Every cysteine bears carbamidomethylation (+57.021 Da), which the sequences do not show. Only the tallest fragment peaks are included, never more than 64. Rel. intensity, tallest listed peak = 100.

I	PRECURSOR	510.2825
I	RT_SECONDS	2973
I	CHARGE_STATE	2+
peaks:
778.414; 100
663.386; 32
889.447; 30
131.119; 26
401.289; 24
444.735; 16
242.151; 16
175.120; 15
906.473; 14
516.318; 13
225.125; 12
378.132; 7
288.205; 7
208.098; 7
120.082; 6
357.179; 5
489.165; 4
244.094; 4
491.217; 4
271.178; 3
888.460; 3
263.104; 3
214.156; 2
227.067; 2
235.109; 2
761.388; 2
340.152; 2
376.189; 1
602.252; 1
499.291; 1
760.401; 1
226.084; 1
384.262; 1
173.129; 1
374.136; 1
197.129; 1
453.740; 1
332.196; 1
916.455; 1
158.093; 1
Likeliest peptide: LQDFDLLR [0.50]; LQDFDLIR [0.50]
Measured neutral mass: 1018.550 Da
Fragment matches (top candidate):
- 120.082: imm. F
- 158.093: y1-NH3
- 175.120: y1
- 214.156: a2
- 225.125: b2-NH3
- 235.109: internal DF-CO
- 242.151: b2
- 244.094: internal QD
- 263.104: internal DF
- 271.178: y2-NH3
- 288.205: y2
- 332.196: y5++
- 340.152: b3-NH3
- 357.179: b3
- 376.189: internal FDL
- 378.132: internal DFD
- 384.262: y3-NH3
- 401.289: y3
- 444.735: y7-H2O++
- 453.740: y7++
- 491.217: internal DFDL
- 499.291: y4-NH3
- 516.318: y4
- 602.252: b5-NH3
- 663.386: y5
- 760.401: y6-H2O
- 761.388: y6-NH3
- 778.414: y6
- 888.460: y7-H2O
- 889.447: y7-NH3
- 906.473: y7

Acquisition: Sample source (organism): Homo sapiens. Ion dissociation was performed by HCD.